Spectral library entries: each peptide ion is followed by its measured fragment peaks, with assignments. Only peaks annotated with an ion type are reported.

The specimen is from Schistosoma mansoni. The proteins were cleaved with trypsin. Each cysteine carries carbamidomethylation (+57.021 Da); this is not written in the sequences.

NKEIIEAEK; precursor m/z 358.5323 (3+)
84.0451 9 imm(E-H2O)
84.0812 100 imm(K-NH3)
86.0970 91 imm(L/I)
101.1078 2 imm(K)
102.0551 12 imm(E)
129.1023 25 y1-H2O
130.0864 9 y1-NH3
147.1127 15 y1
173.0920 3 internal EA-CO
183.0768 3 internal EA-H2O
201.0870 4 internal EA
226.1188 3 b2-NH3
243.1449 6 b2
258.1447 9 y2-H2O
276.1558 3 y2
347.1929 9 y3
354.1761 5 b3-H2O
372.1876 11 b3
458.2245 15 y4-H2O
467.2618 4 b4-H2O
476.2350 12 y4
485.2719 20 b4
Confidence: almost certain, 99%

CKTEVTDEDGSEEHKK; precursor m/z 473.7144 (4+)
147.1129 33 y1
272.1075 19 b2-NH3
275.2083 21 y2
289.1339 23 b2
372.1708 12 b3-H2O
390.1815 12 b3
412.2672 38 y3
519.2246 63 b4
521.2318 11 y9-NH3(2+)
541.3101 17 y4
601.2693 19 b5-NH3
618.2914 31 b5
670.3541 28 y5
757.3814 28 y6
814.4107 31 y7
929.4368 100 y8
Confidence: almost certain, 99%

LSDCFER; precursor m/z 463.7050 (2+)
84.0451 3 imm(E-H2O)
86.0971 100 imm(L/I)
120.0813 3 imm(F)
133.0432 4 imm(C(cam))
173.1286 12 a2
175.1190 7 y1
201.1234 4 b2
304.1620 2 y2
451.2314 6 y3
611.2614 21 y4
726.2877 17 y5
813.3204 27 y6
Confidence: almost certain, 99%